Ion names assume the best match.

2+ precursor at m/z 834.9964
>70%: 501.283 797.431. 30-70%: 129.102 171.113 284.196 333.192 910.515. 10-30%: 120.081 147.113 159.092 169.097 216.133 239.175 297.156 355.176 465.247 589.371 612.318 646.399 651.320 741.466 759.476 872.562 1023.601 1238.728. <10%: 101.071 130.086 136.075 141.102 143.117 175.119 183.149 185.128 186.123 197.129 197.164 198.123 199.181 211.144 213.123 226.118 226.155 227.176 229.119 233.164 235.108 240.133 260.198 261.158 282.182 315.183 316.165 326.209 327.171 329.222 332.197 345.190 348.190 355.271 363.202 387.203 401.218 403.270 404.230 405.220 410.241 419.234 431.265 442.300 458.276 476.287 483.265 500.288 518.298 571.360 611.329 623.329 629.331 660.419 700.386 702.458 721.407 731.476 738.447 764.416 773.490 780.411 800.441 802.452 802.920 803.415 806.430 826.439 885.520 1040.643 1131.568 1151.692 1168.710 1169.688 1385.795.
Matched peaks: 147.113: y1 +K; 333.192: y2 +W; 404.230: y3 +A; 501.283: y4 +P; 797.431: y7 +PAQ; 910.515: y8 +L; 1023.601: y9 +L; 1151.692: y10 +K; 1238.728: y11 +S; 1385.795: y12 +F; 171.113: b2 +VA; 284.196: b3 +L; 431.265: b4 +F; 518.298: b5 +S; 646.399: b6 +K; 759.476: b7 +L; 872.562: b8 +L; 1040.643: b10 +PA; 1168.710: b11 +Q; 129.102: y1-H2O; 130.086: y1-NH3; 315.183: y2-H2O; 316.165: y2-NH3; 387.203: y3-NH3; 612.318: y5-NH3; 780.411: y7-NH3; 500.288: b5-H2O; 741.466: b7-H2O; 143.117: a2; 403.270: a4; 141.102: internal-PA-CO; 169.097: internal-PA; 183.149: internal-LP-CO; 185.128: internal-AL; 198.123: internal-QP-CO; 199.181: internal-LL-CO; 211.144: internal-LP; 216.133: internal-SK; 226.118: internal-QP; 227.176: internal-LL; 233.164: internal-LF-CO; 235.108: internal-FS; 261.158: internal-LF; 282.182: internal-LPA; 297.156: internal-PAQ; 332.197: internal-ALF; 345.190: internal-FSK-H2O; 348.190: internal-LFS; 355.176: internal-PAW; 355.271: internal-KLL; 363.202: internal-FSK; 410.241: internal-LPAQ; 442.300: internal-SKLL; 465.247: internal-PAQPA; 476.287: internal-LFSK; 651.320: internal-PAQPAW; 101.071: imm. Q; 120.081: imm. F; 159.092: imm. W
Proposed peptide: VALFSKLLPAQPAWK
Confidence in the match: 0.99
Molecular formula: C82H129N19O18
Precursor error: +1.2 ppm
Intensity explained: 81%
Bond coverage: 12 of 14
Order not fixed by the main ion series: V1-A2, P9-A10

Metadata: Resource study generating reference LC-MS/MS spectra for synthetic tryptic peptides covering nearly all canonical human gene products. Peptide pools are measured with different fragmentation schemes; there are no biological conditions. Conditions of this sample: run type: standard. The spectra were recorded with HCD fragmentation. Origin: chemical peptide synthesis.